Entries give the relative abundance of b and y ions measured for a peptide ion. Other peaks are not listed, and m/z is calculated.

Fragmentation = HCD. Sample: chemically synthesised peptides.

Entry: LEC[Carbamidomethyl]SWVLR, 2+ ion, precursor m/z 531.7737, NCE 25
(175.12,9.0%) <y1>
(243.13,60.0%) <b2>
(288.20,12.0%) <y2>
(387.27,14.0%) <y3>
(403.16,13.0%) <b3>
(410.71,32.0%) <y6^2>
(475.23,7.0%) <y7^2>
(490.20,2.0%) <b4>
(573.35,15.0%) <y4>
(660.38,31.0%) <y5>
(676.28,1.0%) <b5>
(775.34,1.0%) <b6>
(820.41,100.0%) <y6>
(949.46,16.0%) <y7>

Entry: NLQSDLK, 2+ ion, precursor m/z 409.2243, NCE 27
(147.11,28.0%) <y1>
(228.13,24.0%) <b2>
(260.20,65.0%) <y2>
(352.20,8.0%) <y6^2>
(356.19,8.0%) <b3>
(375.22,8.0%) <y3>
(462.26,46.0%) <y4>
(590.31,100.0%) <y5>
(703.40,18.0%) <y6>

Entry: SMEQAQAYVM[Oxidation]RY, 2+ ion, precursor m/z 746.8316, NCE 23
(219.08,18.0%) <b2>
(338.18,13.0%) <y2>
(348.12,17.0%) <b3>
(473.73,1.0%) <y7^2>
(476.18,18.0%) <b4>
(485.22,27.0%) <y3>
(547.22,26.0%) <b5>
(573.27,8.0%) <y9^2>
(584.29,37.0%) <y4>
(637.80,19.0%) <y10^2>
(656.29,11.0%) <b11^2>
(675.28,14.0%) <b6>
(703.32,2.0%) <y11^2>
(746.31,26.0%) <b7>
(747.35,100.0%) <y5>
(818.39,58.0%) <y6>
(909.38,10.0%) <b8>
(946.45,55.0%) <y7>
(1008.45,6.0%) <b9>
(1017.48,44.0%) <y8>
(1145.54,17.0%) <y9>
(1155.48,3.0%) <b10>
(1274.58,11.0%) <y10>

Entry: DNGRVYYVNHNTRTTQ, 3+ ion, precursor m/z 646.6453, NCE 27
(147.08,100.0%) <y1>
(248.12,5.6%) <y2>
(429.21,58.3%) <y7^2>
(434.70,16.7%) <b7^2>
(486.24,13.9%) <y8^2>
(505.27,8.3%) <y4>
(535.77,8.3%) <y9^2>
(606.32,25.0%) <y5>
(609.79,25.0%) <b10^2>
(617.30,8.3%) <y10^2>
(666.81,19.4%) <b11^2>
(705.33,16.7%) <b6>
(720.36,77.8%) <y6>
(857.42,36.1%) <y7>
(868.39,36.1%) <b7>
(896.43,36.1%) <b15^2>
(967.46,27.8%) <b8>
(971.47,13.9%) <y8>
(1081.51,50.0%) <b9>

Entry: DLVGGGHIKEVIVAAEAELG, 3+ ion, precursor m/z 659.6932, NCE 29
(189.12,97.0%) <y2>
(229.12,53.0%) <b2>
(318.17,3.0%) <y3>
(328.19,22.0%) <b3>
(385.21,5.0%) <b4>
(439.25,2.0%) <b9^2>
(442.23,4.0%) <b5>
(503.77,2.0%) <b10^2>
(518.25,2.0%) <y5>
(553.30,8.0%) <b11^2>
(609.85,13.0%) <b12^2>
(636.31,4.0%) <b7>
(659.38,44.0%) <b13^2>
(694.90,50.0%) <b14^2>
(730.42,61.0%) <b15^2>
(749.39,9.0%) <b8>
(794.94,100.0%) <b16^2>
(830.46,76.0%) <b17^2>
(872.47,4.0%) <y9>
(877.49,6.0%) <b9>
(894.98,45.0%) <b18^2>
(1006.53,3.0%) <b10>
(1105.60,10.0%) <b11>
(1218.68,9.0%) <b12>
(1317.75,7.0%) <b13>
(1388.79,2.0%) <b14>

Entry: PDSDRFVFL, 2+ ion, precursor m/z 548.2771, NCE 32
(132.10,21.0%) <y1>
(213.09,23.0%) <b2>
(279.17,45.0%) <y2>
(286.13,8.0%) <b5^2>
(300.12,2.0%) <b3>
(359.66,39.0%) <b6^2>
(409.20,42.0%) <b7^2>
(415.15,3.0%) <b4>
(482.73,11.0%) <b8^2>
(571.25,12.0%) <b5>
(681.41,11.0%) <y5>
(718.32,39.0%) <b6>
(796.44,7.0%) <y6>
(817.38,98.0%) <b7>
(883.47,66.0%) <y7>
(964.45,28.0%) <b8>
(998.49,100.0%) <y8>

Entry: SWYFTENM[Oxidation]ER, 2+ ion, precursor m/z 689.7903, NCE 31
(175.12,6.0%) <y1>
(274.12,100.0%) <b2>
(304.16,3.0%) <y2>
(437.18,14.0%) <b3>
(451.20,3.0%) <y3>
(471.70,1.0%) <y7^2>
(565.24,13.0%) <y4>
(694.28,15.0%) <y5>
(795.33,46.0%) <y6>
(942.40,54.0%) <y7>
(1105.46,45.0%) <y8>

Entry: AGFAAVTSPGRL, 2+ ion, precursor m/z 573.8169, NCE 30
(129.07,2.0%) <b2>
(132.10,4.0%) <y1>
(276.13,41.0%) <b3>
(347.17,28.0%) <b4>
(418.21,30.0%) <b5>
(442.28,24.0%) <y4>
(517.28,11.0%) <b6>
(529.31,34.0%) <y5>
(618.32,2.0%) <b7>
(630.36,100.0%) <y6>
(729.43,63.0%) <y7>
(800.46,55.0%) <y8>
(871.50,22.0%) <y9>

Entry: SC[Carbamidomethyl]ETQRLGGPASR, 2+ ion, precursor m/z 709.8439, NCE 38
(175.12,84.0%) <y1>
(248.07,86.0%) <b2>
(262.15,17.0%) <y2>
(333.19,3.0%) <y3>
(377.11,33.0%) <b3>
(407.24,3.0%) <y8^2>
(430.24,24.0%) <y4>
(471.27,10.0%) <y9^2>
(478.16,14.0%) <b4>
(487.26,29.0%) <y5>
(495.23,3.0%) <b9^2>
(521.79,67.0%) <y10^2>
(543.75,3.0%) <b10^2>
(544.28,100.0%) <y6>
(586.31,18.0%) <y11^2>
(606.22,3.0%) <b5>
(657.37,84.0%) <y7>
(666.33,8.0%) <y12^2>
(762.32,32.0%) <b6>
(875.40,10.0%) <b7>
(932.43,24.0%) <b8>
(989.45,37.0%) <b9>
(1157.54,13.0%) <b11>
(1244.57,17.0%) <b12>